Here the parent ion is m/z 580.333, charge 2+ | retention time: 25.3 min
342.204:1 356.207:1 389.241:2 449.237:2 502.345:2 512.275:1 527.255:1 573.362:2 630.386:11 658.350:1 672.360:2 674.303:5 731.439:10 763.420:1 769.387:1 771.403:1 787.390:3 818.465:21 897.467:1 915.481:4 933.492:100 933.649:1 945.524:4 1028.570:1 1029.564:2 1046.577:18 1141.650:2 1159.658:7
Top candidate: IIDSTGALELK
Match confidence: weak, 50%
Other possibilities: IIDSTGALEIK, weak, 50%
Interpreted peaks, taking the likeliest candidate: 933.492 -> y9, 818.465 -> y8, 1046.577 -> y10, 630.386 -> y6, 731.439 -> y7, 1159.658 -> p, 915.481 -> y9-H2O, 389.241 -> y3, 573.362 -> y5, 1028.570 -> y10-H2O, 342.204 -> b3, 658.350 -> b7, 512.275 -> b5-H2O

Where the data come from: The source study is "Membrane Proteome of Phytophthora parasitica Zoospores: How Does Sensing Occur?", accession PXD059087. The sample comes from Phytophthora nicotianae. Digestion enzyme: trypsin. Acquisition instrument: timsTOF Pro.